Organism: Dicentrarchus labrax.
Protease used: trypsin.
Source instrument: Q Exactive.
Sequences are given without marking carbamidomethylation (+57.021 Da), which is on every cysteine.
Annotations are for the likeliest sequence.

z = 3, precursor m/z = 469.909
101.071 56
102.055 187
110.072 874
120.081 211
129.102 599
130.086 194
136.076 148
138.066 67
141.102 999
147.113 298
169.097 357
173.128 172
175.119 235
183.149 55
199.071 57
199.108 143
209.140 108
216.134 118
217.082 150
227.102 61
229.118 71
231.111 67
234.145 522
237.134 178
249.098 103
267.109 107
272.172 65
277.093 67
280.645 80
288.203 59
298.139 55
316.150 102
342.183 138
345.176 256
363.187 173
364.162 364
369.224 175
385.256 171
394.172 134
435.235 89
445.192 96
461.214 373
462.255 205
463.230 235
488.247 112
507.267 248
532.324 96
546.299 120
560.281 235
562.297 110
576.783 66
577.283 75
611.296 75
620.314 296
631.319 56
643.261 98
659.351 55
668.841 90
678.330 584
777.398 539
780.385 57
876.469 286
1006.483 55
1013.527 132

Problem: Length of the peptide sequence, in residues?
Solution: It has 13 residues.

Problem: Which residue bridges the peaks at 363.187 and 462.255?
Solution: A gap of 99.068 fits valine (V), residue mass 99.068.

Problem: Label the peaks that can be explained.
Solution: 102.055: immonium E | 110.072: immonium H | 129.102: y1-H2O+ | 130.086: y1-NH3+ | 141.102: a2+ | 147.113: y1+ | 169.097: b2+ | 199.071: internal SE-H2O | 199.108: internal PE-CO | 209.140: internal HV-CO | 216.134: y2-H2O+ | 217.082: internal SE | 227.102: internal PE | 229.118: internal EV | 234.145: y2+ | 237.134: internal HV | 249.098: internal EH-H2O | 267.109: internal EH | 298.139: internal VSE-H2O | 316.150: internal VSE | 345.176: y3-H2O+ | 363.187: y3+ | 364.162: internal PEH | 445.192: internal SEVE | 461.214: internal PPEH | 462.255: y4+ | 463.230: internal PEHV | 507.267: y9++ | 560.281: internal PPEHV | 562.297: internal PEHVV | 620.314: y11++ | 631.319: b6+ | 659.351: internal PPEHVV | 668.841: y12++ | 678.330: y6+ | 777.398: y7+ | 876.469: y8+ | 1013.527: y9+

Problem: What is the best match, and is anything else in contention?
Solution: APPEHVVSEVESK (prob. 99%)

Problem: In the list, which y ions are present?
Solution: y1, y2, y3, y4, y6, y7, y8, y9, y11 and y12.

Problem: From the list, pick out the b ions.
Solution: b2 and b6.